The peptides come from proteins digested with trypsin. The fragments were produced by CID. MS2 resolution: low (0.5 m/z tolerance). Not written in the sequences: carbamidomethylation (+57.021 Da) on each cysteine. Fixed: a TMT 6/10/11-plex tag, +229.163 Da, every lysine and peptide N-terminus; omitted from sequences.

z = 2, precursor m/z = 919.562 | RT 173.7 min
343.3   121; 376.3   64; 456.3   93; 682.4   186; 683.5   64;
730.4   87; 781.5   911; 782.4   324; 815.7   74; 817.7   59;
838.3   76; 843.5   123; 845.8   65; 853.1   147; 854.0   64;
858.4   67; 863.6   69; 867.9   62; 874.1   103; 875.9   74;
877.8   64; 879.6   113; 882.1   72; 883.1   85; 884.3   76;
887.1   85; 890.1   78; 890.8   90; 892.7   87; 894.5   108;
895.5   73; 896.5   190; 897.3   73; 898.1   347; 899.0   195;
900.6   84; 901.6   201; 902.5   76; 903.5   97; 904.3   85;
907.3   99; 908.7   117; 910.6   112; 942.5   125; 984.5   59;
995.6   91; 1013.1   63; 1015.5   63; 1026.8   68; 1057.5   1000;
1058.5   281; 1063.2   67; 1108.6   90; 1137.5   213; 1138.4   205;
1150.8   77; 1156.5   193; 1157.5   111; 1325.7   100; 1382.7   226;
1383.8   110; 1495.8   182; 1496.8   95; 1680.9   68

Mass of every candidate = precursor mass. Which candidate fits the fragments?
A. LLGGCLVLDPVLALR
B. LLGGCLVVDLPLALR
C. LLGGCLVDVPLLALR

Which one? C, LLGGCLVDVPLLALR.

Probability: 0.99
Matched peaks:
343.3: b(1)
456.3: b(2)
682.4: y(6)
683.5: y(6) M+1
730.4: b(5)
781.5: y(7)
782.4: y(7) M+1
843.5: b(6)
879.6: y(8)-NH3
896.5: y(8)
910.6: precursor-H2O^2+
942.5: b(7)
995.6: y(9)
1057.5: b(8)
1058.5: b(8) M+1
1108.6: y(10)
1156.5: b(9)
1157.5: b(9) M+1
1325.7: y(12)
1382.7: y(13)
1383.8: y(13) M+1
1495.8: y(14)
1496.8: y(14) M+1